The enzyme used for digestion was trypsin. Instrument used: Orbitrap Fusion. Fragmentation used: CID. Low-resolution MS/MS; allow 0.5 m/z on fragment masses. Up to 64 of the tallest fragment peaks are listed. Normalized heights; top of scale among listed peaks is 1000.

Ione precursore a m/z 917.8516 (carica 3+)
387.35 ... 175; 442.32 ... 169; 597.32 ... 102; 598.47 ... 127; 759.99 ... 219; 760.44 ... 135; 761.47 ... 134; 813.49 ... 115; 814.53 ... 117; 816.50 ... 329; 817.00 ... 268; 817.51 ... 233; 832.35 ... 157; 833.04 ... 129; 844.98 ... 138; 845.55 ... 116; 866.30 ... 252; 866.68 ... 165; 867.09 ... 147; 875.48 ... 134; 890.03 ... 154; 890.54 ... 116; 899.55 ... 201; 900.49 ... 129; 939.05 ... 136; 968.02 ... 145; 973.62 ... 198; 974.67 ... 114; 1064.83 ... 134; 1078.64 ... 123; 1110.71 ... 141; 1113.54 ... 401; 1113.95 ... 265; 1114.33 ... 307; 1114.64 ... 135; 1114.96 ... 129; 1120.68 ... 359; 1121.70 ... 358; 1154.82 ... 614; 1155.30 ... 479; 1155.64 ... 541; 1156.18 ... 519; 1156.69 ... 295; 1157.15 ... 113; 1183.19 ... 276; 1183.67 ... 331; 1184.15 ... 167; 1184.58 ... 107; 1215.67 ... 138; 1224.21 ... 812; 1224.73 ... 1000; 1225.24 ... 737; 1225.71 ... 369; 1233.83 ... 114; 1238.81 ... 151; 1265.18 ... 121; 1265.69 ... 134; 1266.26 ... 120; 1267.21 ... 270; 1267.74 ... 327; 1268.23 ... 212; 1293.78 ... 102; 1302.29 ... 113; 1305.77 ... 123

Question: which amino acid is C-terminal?
R = arginine.

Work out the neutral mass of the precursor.
Take the m/z, subtract 1.00728, multiply what remains by 3, and you get 2750.533 Da.

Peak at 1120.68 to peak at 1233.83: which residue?
The separation is 113.15, consistent with leucine or isoleucine (L/I) at residue mass 113.08.

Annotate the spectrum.
m/z 1120.68: y10
m/z 816.50: b9(2+)
m/z 1183.19: b16(2+)
m/z 759.99: b8(2+)
m/z 899.55: y8-17
m/z 973.62: y9
m/z 387.35: y3
m/z 442.32: b1
m/z 890.03: b10(2+)
m/z 968.02: b12(2+)
m/z 939.05: y14(2+)
m/z 875.48: b5
m/z 900.49: y8-17 M+1
m/z 598.47: b3
m/z 974.67: y9 M+1
m/z 1233.83: y11
m/z 597.32: y5-18

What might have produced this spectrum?
(+304.21)-HGVYNPNK(+304.21)IFGVTTLDIVR (confidence 0.99)

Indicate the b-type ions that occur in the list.
b1, b3, b5, b8, b9, b10, b12 and b16.